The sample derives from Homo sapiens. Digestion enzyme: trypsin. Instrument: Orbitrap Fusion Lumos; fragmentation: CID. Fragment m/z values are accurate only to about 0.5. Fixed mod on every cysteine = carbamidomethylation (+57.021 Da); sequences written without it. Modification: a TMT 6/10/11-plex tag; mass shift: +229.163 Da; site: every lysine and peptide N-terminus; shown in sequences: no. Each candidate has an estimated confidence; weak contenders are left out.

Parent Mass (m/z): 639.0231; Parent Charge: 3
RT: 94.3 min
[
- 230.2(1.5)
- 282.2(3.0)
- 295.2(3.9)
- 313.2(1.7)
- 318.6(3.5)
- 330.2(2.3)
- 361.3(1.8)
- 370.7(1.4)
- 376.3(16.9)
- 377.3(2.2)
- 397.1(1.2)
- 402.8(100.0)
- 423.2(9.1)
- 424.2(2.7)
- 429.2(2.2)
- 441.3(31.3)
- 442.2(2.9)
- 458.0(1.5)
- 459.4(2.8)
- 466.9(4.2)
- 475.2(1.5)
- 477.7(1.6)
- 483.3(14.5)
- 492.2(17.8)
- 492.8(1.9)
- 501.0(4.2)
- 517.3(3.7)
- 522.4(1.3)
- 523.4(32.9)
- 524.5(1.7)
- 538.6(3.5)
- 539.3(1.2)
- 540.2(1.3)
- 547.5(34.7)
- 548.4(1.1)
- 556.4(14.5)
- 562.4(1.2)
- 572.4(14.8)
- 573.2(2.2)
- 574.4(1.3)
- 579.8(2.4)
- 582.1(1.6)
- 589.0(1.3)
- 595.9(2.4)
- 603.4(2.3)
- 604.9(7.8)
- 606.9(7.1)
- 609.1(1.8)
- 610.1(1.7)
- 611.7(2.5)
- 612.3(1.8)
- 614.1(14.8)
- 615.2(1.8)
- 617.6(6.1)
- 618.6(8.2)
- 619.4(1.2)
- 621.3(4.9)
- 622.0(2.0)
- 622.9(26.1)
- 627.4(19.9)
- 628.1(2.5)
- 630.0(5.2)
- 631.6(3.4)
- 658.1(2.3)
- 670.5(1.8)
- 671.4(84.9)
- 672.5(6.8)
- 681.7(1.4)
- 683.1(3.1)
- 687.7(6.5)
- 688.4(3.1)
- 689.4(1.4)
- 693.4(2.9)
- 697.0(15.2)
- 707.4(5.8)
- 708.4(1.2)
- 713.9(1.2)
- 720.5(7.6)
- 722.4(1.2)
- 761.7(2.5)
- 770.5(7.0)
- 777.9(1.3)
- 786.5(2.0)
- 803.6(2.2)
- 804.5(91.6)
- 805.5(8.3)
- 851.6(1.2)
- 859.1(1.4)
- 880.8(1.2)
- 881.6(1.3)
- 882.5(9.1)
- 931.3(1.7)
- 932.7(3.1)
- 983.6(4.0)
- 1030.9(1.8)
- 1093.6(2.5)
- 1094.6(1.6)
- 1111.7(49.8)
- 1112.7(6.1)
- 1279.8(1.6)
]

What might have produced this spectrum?
MPNVPNTQPAIM(ox)K
Reliability: confident, 99%

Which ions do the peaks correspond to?
376.3 → y1
377.3 → y1 13C
402.8 → y5++
441.3 → b6++ or b2-NH3
466.9 → y6++
483.3 → b7-H2O++
492.2 → b7++
517.3 → y7++
523.4 → y2
524.5 → y2 13C
547.5 → b8-H2O++
556.4 → b8++
572.4 → b3
595.9 → b9-H2O++
604.9 → b9++
614.1 → y9-H2O++
622.9 → y9++
671.4 → b4
697.0 → b11++
707.4 → y4
708.4 → y4 13C
720.5 → y11-H2O++
770.5 → b12++
804.5 → y5
805.5 → y5 13C
882.5 → b6
932.7 → y6
983.6 → b7
1093.6 → b8-H2O
1094.6 → b8-H2O 13C
1111.7 → b8
1112.7 → b8 13C